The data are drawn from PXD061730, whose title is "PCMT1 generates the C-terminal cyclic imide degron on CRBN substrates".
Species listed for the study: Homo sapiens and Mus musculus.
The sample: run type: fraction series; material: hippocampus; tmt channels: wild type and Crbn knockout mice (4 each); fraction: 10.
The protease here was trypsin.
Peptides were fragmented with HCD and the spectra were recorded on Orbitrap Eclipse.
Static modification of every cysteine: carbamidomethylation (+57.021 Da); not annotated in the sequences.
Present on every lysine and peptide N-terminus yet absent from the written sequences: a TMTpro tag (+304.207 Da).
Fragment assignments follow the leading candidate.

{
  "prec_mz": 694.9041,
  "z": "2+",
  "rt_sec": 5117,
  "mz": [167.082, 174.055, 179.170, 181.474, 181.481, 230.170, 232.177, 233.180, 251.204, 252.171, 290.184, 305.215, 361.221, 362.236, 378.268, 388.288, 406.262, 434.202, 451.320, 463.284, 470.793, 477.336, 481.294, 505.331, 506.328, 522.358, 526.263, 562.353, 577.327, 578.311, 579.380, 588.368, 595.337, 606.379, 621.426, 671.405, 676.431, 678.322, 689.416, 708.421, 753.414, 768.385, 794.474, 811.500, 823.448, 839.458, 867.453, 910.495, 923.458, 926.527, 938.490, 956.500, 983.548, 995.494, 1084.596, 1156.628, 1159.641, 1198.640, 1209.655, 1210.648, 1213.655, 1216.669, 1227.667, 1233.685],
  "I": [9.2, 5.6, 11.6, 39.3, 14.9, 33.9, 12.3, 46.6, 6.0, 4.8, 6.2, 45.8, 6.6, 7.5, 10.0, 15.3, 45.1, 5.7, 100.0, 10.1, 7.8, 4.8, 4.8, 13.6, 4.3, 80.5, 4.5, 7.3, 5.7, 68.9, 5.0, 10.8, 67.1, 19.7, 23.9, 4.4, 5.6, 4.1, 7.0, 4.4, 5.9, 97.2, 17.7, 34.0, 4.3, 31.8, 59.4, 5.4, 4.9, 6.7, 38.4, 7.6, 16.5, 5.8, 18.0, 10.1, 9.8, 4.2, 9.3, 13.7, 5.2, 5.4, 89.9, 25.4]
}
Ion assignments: {"305.22": "cleaved tag", "378.27": "a_1", "406.26": "b_1", "451.32": "y_1", "463.28": "b_2", "505.33": "y_2-17", "522.36": "y_2", "578.31": "b_3", "621.43": "y_3", "768.39": "b_4", "794.47": "y_4-17", "811.50": "y_4", "839.46": "a_5", "867.45": "b_5", "910.50": "a_6", "926.53": "y_5", "938.49": "b_6", "983.55": "y_6"}
Peptide call: TGDW(kyn)VAK
ID confidence: 90%
Molecular formula: C50[13C]14H103N11[15N]4O18 | Share of listed intensity explained: 54% | Cleavages seen: 6 of 6 | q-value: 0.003